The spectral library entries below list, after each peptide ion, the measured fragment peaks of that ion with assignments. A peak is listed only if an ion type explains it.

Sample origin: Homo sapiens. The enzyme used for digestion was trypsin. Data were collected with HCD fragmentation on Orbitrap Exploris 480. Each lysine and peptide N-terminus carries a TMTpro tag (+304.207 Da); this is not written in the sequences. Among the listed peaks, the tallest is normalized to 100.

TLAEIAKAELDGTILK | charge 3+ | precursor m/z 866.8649
305.21/55% cleaved tag
406.26/46% b1
451.32/100% y1
519.35/31% b2
564.40/53% y2
590.38/27% b3
668.43/19% b7++
677.49/23% y3
719.43/65% b4
768.47/11% b9++
768.97/13% b9++ 13C
778.54/10% y4
832.51/41% b5
835.56/50% y5
882.52/18% b11++
903.55/33% b6
950.58/24% y6
1063.67/12% y7
1263.75/17% y9
1535.92/8% b9
Match confidence: 99%

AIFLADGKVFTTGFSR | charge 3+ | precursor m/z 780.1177
112.09/15% imm(R-NH3)
120.08/96% imm(F)
175.12/81% y1
305.21/71% cleaved tag
348.26/32% a1
376.25/100% b1
466.24/17% y4
489.34/57% b2
636.41/46% b3
668.34/16% y6
702.40/32% y10++
749.49/29% b4
815.41/28% y7
914.47/20% y8
935.55/20% b6
1589.86/23% y12
Match confidence: 99%